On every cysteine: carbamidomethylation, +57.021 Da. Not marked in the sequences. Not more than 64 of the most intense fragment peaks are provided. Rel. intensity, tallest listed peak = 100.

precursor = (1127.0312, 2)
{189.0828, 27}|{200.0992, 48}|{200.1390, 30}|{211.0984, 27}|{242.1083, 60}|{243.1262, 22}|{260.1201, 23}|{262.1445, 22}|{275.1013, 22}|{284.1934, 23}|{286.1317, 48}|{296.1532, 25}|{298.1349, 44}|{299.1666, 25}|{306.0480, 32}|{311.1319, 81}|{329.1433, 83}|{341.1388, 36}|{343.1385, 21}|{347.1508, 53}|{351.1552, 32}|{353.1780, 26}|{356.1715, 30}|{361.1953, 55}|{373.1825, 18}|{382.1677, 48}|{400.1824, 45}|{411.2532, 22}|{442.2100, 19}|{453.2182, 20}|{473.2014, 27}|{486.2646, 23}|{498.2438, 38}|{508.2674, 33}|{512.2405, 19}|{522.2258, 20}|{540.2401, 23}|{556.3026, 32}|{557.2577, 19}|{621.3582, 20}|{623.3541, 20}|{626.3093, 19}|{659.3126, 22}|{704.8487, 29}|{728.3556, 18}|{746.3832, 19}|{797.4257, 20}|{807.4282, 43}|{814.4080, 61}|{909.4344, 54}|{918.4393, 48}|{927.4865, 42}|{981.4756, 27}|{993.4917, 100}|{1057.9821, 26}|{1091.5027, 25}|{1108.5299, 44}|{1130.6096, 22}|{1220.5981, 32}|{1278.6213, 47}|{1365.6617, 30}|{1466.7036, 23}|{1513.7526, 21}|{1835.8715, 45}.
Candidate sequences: {"TSASAPGGGTTSGLDGEWLFWR": 0.99}
Calculated mass: 2252.0498 Da
Error: -0.9 ppm
Explained intensity: 36%
Bonds covered: 12 of 21
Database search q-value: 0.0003
From protein: Tail fibre protein (gp40, A9J7D0)
Protein's organism: Pseudomonas phage
Precursor neutral mass: 2252.048 Da
What each peak is: 361.1953 = y2 | 508.2674 = y3 | 621.3582 = y4 | 807.4282 = y5 | 993.4917 = y7 | 1108.5299 = y8 | 1278.6213 = y10 | 1365.6617 = y11 | 1466.7036 = y12 | 1835.8715 = y17 | 918.4393 = y17^2 | 260.1201 = b3 | 347.1508 = b4 | 1091.5027 = y8-NH3 | 909.4344 = y17-H2O^2 | 329.1433 = b4-H2O | 400.1824 = b5-H2O

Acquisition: The sample analysed here came from Pseudomonas phage LUZ19. Proteomic characterisation of purified virions of the lytic Pseudomonas aeruginosa phage LUZ19, done alongside cryo-electron microscopy of the virion structure and cryo-electron tomography of its attachment to host cells. A single sample was analysed to identify the virion proteins. The proteins were cleaved with trypsin. Data were collected on impact II.